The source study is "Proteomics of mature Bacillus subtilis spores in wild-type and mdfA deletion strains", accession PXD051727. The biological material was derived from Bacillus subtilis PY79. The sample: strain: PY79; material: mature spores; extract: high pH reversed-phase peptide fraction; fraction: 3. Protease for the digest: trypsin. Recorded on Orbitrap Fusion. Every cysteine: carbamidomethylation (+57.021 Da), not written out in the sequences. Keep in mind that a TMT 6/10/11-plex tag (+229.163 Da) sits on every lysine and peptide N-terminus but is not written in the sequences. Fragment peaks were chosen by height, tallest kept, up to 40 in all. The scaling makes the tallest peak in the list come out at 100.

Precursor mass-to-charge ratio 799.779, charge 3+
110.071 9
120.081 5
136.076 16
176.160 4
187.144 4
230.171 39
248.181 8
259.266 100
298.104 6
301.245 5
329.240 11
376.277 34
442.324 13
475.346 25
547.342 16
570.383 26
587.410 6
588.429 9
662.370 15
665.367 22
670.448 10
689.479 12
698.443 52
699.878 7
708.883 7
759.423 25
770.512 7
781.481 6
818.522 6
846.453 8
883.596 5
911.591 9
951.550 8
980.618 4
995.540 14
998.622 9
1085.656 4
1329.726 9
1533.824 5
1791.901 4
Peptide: REIVAISSEDSYETIVK (0.99)
PTMs: only the fixed ones
Molecular formula: C100[13C]8H179N23[15N]2O35
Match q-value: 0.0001
Taxon: Bacillus subtilis
Neutral mass: 2396.315 Da
Residues whose order the peaks leave open: R1-I6, E9-D10
Explained peaks: 376.277 = y1 | 475.346 = y2 | 588.429 = y3 | 689.479 = y4 | 818.522 = y5 | 911.591 = b6 | 998.622 = b7 | 1085.656 = b8 | 1329.726 = b10 | 665.367 = b10++ | 708.883 = b11++ | 781.481 = b5-NH3 | 980.618 = b7-H2O | 699.878 = b11-H2O++ | 1791.901 = b14-H2O | 883.596 = a6 | 136.076 = immonium Y | 230.171 = tag ion